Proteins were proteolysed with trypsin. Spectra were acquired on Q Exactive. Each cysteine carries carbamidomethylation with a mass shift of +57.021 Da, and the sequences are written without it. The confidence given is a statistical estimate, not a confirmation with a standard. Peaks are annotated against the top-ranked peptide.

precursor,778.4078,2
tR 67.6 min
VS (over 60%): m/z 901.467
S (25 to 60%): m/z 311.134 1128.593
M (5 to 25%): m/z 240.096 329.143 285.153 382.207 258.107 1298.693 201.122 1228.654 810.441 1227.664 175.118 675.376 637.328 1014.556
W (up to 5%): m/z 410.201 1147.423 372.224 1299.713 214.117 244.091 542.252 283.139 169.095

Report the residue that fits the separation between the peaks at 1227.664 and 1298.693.
Gap 71.029: alanine (A), residue mass 71.037.

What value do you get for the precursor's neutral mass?
The expression (m/z − 1.00728) × 2 evaluates to 1554.801 Da.

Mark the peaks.
175.118: y1+ +R, 675.376: y6+, 901.467: y8+ +PE, 1014.556: y9+ +I, 1128.593: y10+ +N, 1227.664: y11+ +V, 1298.693: y12+ +A, 258.107: b2+ +EQ, 329.143: b3+ +A, 542.252: b5+ +VN, 372.224: y3-NH3+, 240.096: b2-H2O+, 311.134: b3-H2O+, 410.201: b4-H2O+, 637.328: b6-H2O+, 214.117: int VN, 285.153: int AVN

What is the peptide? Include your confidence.
EQAVNIPEQSAITR [99%]

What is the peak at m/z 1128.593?
The peak at m/z 1128.593 is assigned to y10+, which represents the last 10 residues (NIPEQSAITR), charge 1+.

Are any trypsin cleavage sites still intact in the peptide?
Zero missed sites.

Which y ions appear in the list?
y1, y6, y8, y9, y10, y11 and y12.